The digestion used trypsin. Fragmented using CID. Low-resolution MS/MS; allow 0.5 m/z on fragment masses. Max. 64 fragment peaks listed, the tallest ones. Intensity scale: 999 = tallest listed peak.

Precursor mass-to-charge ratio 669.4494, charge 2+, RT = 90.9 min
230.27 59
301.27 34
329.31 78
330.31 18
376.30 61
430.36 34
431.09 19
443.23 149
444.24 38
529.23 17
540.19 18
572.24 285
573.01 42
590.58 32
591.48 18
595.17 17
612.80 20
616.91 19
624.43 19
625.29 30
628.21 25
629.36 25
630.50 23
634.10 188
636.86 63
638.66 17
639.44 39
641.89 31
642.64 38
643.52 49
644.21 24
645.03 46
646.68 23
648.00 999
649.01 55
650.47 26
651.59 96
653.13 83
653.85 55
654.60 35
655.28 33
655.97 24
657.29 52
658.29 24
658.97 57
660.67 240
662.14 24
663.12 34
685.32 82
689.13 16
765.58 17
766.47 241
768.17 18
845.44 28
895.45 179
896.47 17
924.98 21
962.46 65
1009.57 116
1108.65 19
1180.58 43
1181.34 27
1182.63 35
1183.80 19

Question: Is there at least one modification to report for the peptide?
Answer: Yes. Mods: a TMT 6/10/11-plex tag on the N-terminus and a TMT 6/10/11-plex tag on K8.

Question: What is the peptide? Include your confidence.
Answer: [TMT6plex]-VNPILPVK[TMT6plex], 0.98

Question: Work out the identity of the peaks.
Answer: y3 (572.24); b5 (766.47); precursor-H2O²⁺ (660.67); y6 (895.45); b2 (443.23); y7 (1009.57); b4 (653.13); y4 (685.32); b1 (329.31); b7 (962.46); y1 (376.30); b2 isotope (444.24); a1 (301.27); a4 (625.29); b6-H2O (845.44); y6 isotope (896.47)

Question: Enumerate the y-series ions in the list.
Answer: y1, y3, y4, y6 and y7.